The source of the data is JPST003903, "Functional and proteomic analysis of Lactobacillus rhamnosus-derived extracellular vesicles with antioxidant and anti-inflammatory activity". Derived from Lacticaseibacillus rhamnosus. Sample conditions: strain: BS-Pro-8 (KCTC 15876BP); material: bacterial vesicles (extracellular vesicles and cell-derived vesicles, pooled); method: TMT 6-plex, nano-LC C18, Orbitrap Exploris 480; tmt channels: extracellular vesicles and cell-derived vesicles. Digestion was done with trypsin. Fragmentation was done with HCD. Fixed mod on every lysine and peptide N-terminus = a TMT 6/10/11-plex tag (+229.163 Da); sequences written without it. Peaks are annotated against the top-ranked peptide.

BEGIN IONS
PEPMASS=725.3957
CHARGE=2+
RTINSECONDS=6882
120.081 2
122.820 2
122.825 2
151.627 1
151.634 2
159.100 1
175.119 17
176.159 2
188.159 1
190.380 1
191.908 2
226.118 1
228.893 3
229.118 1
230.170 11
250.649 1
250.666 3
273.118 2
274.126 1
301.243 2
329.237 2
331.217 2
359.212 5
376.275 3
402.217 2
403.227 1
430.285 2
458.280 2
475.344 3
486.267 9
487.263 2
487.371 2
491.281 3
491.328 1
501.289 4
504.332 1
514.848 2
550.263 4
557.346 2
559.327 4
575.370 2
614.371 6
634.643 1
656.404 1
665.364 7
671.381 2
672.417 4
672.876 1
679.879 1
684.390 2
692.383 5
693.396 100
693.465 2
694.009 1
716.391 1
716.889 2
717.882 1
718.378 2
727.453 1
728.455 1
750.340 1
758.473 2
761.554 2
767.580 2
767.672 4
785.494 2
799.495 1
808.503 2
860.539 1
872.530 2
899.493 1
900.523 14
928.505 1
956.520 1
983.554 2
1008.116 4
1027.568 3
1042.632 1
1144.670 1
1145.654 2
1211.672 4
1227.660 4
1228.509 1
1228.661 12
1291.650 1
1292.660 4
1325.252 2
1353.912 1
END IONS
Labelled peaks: {"y1": 175.119, "cleaved tag": 230.170, "y2-NH3": 273.118, "a1": 331.217, "b1": 359.212, "y3": 403.227, "a2": 430.285, "b2": 458.280, "y4-CH4SO": 486.267, "y4": 550.263, "b3": 559.327, "b4": 672.417, "p-CH4SO(2+)": 693.396, "p-H2O(2+)": 716.391, "p-NH3(2+)": 716.889, "b5": 785.494, "a6": 872.530, "b6": 900.523, "y8-CH4SO": 928.505, "b7-CH4SO": 983.554, "y9-CH4SO": 1027.568, "b9-CH4SO": 1211.672}
Shortlist:
1) EVTLLDM[Oxidation]IDR 99%
Mods: oxidation on M7; Elemental formula: C59[13C]4H109N14[15N]O21S; Mass error: +1.4 ppm; Share of listed intensity explained: 57%